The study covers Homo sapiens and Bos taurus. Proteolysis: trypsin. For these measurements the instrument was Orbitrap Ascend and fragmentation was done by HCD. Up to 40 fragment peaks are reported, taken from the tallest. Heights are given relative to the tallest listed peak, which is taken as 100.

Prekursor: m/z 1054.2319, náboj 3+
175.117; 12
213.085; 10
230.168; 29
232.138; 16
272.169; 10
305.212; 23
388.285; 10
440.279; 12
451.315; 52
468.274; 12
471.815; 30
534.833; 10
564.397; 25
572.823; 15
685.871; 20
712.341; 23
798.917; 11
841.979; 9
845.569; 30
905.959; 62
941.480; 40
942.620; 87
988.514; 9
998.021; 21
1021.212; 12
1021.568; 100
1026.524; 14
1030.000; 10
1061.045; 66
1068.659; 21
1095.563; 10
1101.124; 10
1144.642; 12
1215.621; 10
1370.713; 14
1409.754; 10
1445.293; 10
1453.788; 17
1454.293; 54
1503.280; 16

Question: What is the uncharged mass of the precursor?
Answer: 3159.674 Da, obtained as 3 × (m/z − 1.00728).

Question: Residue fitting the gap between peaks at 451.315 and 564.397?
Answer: Observed 113.082, residue mass 113.084, matched to leucine or isoleucine (L/I).

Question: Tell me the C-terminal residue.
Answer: K (lysine).

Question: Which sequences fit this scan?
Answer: [TMTpro]-YEDK[TMTpro]PEPEVDALGS[Phospho]PPALLK[TMTpro] (prob. 0.99)

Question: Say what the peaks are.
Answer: {"intact tag": 305.212, "a1": 440.279, "y1": 451.315, "b1": 468.274, "y6^2": 471.815, "y8-H3PO4^2": 534.833, "y2": 564.397, "b4^2": 572.823, "b6^2": 685.871, "b3": 712.341, "b8^2": 798.917, "y5": 845.569, "b10^2": 905.959, "b11^2": 941.480, "y6": 942.620, "b12^2": 998.021, "parent-H3PO4^3": 1021.568, "b13^2": 1026.524, "b14-H3PO4^2": 1061.045, "y8-H3PO4": 1068.659, "b4": 1144.642}

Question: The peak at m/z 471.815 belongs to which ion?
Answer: Peak m/z 471.815 -> y6^2: the last 6 residues (PPALLK), charge 2+.